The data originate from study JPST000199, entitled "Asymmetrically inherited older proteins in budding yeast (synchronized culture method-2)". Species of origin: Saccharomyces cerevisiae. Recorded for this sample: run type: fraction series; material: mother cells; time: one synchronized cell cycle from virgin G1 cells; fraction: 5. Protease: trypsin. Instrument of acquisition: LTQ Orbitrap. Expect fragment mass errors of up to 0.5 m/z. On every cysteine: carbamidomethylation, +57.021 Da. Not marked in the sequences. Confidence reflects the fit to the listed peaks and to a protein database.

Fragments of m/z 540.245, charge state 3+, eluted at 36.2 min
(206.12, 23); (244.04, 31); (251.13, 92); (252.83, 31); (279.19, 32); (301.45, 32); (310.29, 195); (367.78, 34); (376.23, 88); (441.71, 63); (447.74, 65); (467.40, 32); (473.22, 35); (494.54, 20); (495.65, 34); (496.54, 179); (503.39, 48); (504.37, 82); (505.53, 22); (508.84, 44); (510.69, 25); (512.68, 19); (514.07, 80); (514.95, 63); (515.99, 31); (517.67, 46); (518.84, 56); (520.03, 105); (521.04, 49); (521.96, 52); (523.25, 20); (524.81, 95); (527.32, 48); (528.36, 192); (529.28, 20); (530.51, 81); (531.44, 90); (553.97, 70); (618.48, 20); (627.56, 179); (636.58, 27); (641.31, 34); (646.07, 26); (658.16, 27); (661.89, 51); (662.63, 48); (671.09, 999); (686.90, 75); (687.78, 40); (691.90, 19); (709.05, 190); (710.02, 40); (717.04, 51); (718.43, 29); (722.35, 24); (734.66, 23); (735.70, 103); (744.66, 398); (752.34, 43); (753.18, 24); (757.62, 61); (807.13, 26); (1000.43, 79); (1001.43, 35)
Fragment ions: 671.09 (y11++) | 744.66 (y12++) | 310.29 (y5++) | 627.56 (y10++) | 496.54 (y8++) | 735.70 (y12-H2O++ or y12-NH3++) | 251.13 (a2) | 376.23 (y3) | 504.37 (y4) | 1000.43 (b8) | 553.97 (y9++) | 1001.43 (b8 isotope) | 367.78 (y6++) | 279.19 (b2) | 505.53 (y4 isotope)
Best candidate: MFSFDKEDDKSNR, probability 99%
Chemical formula: C68H103N19O25S
Calculated mass: 1617.7093 Da
Cleavages seen: 9 of 12
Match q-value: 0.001
Species: Saccharomyces cerevisiae